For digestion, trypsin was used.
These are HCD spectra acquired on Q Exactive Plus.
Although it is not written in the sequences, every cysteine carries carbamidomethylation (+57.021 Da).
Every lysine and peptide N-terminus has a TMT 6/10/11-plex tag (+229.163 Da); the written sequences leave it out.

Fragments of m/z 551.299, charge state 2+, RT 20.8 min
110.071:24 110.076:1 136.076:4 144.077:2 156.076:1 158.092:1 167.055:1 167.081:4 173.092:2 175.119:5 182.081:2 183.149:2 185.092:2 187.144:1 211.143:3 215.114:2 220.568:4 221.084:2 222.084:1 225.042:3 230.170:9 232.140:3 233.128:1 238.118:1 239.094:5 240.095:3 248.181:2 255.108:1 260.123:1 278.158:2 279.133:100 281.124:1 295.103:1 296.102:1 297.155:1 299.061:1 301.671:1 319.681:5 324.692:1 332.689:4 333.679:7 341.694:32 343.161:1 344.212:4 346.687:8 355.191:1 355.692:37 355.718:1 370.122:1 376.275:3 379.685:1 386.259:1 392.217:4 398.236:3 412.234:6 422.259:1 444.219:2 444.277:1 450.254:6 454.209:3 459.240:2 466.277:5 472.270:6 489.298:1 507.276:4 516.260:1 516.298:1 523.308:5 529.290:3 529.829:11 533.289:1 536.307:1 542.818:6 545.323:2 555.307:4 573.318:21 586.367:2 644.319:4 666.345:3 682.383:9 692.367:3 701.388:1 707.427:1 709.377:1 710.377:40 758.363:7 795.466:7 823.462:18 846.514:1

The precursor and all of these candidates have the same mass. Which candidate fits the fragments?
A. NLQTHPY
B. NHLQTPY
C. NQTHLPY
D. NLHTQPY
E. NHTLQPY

The answer is NQTHLPY, option C. Match counts for b and y ions: 5 for A, 5 for B, 10 for C, 5 for D and 5 for E.

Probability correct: 95%
Ion assignments:
ion	m/z
immonium H	110.071
immonium Y	136.076
y1	182.081
LP-CO internal	183.149
LP internal	211.143
cleaved tag	230.170
y2	279.133
b1	344.212
b4-H2O(2+)	346.687
b4(2+)	355.692
y3	392.217
b5(2+)	412.234
a2	444.277
b2	472.270
a3	545.323
b3-H2O	555.307
b3	573.318
a4	682.383
b4-H2O	692.367
b4	710.377
a5	795.466
b5	823.462